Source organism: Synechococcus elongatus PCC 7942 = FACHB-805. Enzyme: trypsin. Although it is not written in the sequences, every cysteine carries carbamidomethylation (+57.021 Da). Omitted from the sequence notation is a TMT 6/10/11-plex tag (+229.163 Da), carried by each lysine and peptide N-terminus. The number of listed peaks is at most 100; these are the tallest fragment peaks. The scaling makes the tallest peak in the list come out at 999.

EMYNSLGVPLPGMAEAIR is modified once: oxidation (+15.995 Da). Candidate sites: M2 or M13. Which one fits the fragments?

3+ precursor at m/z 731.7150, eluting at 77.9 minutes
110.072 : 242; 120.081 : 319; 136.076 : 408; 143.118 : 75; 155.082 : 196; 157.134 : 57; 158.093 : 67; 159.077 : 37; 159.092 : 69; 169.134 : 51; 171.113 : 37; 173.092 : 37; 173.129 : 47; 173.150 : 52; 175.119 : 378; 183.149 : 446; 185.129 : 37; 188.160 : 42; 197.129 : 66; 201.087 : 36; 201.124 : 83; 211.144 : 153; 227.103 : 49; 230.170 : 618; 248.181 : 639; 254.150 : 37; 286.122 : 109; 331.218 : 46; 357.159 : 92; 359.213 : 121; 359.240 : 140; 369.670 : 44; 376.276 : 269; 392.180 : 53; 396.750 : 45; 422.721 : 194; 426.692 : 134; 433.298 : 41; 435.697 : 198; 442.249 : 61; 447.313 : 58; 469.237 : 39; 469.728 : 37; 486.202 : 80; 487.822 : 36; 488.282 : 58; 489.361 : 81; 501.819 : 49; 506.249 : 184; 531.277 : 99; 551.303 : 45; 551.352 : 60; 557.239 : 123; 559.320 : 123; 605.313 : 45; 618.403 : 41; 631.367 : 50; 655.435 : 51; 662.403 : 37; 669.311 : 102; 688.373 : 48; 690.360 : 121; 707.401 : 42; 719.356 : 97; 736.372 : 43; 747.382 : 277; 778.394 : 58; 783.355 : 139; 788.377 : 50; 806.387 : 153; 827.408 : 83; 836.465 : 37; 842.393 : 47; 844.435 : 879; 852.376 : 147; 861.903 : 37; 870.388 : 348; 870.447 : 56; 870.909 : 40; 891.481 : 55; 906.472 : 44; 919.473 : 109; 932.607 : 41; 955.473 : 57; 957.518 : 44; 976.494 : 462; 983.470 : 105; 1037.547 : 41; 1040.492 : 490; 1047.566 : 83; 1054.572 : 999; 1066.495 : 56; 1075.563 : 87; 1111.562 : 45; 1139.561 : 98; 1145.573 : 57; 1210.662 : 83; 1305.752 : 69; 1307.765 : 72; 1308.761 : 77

Answer: M2 (EM(+15.99)YNSLGVPLPGMAEAIR). M2 fits y8 at 844.435, b7 at 1040.492 and y10 at 1054.572; the alternative, M13, fails to.

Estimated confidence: confident
Fragment ions:
  1054.572 y10
  844.435 y8
  230.170 tag ion
  1040.492 b7
  976.494 b7-CH4SO
  183.149 internal PL-CO
  136.076 Y immonium
  175.119 y1
  870.388 b5
  747.382 y7
  155.082 internal PG
  422.721 y8²⁺
  506.249 b2
  806.387 b5-CH4SO
  211.144 internal PL
  852.376 b5-H2O
  359.240 y3
  783.355 b4
  559.320 y5
  557.239 internal PGMAEA
  359.213 b1
  690.360 y6
  919.473 b6-CH4SO
  286.122 internal PGM
  983.470 b6
  669.311 b3
  1139.561 b8
  719.356 b4-CH4SO
  357.159 internal PGMA
  1075.563 b8-CH4SO
  201.124 internal SL
  1210.662 y12
  827.408 y8-NH3
  486.202 internal PGMAE
  143.118 internal LG-CO
  158.093 y1-NH3
  197.129 internal VP
  442.249 b2-CH4SO
  488.282 y4
  955.473 a6
  157.134 internal AI-CO
  169.134 internal VP-CO
  173.129 internal SL-CO
  842.393 a5
  331.218 a1
  605.313 b3-CH4SO
  1111.562 a8
  957.518 y9
  1037.547 y10-NH3
  171.113 internal LG
  185.129 internal AI
  254.150 internal GVP
  173.092 internal AE-CO
  201.087 internal AE